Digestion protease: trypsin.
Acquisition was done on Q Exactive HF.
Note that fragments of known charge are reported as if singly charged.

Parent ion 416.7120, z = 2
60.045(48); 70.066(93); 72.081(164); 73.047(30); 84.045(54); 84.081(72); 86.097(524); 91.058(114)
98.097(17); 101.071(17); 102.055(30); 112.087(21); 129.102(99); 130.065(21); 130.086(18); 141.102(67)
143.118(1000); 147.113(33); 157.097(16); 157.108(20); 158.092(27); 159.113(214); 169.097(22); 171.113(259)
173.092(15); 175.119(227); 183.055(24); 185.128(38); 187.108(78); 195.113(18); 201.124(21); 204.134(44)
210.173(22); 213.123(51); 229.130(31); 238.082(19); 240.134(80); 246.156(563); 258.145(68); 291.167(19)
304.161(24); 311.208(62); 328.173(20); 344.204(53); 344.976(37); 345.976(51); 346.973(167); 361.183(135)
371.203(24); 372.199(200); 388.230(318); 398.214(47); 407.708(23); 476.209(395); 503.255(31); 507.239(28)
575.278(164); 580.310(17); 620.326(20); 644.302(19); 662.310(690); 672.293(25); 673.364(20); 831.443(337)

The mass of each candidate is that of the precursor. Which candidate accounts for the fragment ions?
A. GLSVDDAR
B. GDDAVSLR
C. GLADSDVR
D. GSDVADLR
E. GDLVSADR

Choice A, GLSVDDAR. Totals of matched b and y ions: 8 for A, 1 for B, 3 for C, 1 for D and 2 for E.

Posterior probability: 99%
Peak labels: 175.119 -> y1, 246.156 -> y2, 361.183 -> y3, 476.209 -> y4, 575.278 -> y5, 662.310 -> y6, 171.113 -> b2, 258.145 -> b3, 157.108 -> y1-H2O, 158.092 -> y1-NH3, 229.130 -> y2-NH3, 644.302 -> y6-H2O, 240.134 -> b3-H2O, 143.118 -> a2, 407.708 -> parent-H2O 2+, 159.113 -> internal SV-CO, 169.097 -> internal SV-H2O, 187.108 -> internal SV, 201.124 -> internal LS, 60.045 -> imm. S, 72.081 -> imm. V, 86.097 -> imm. L/I, 112.087 -> imm. R-NH3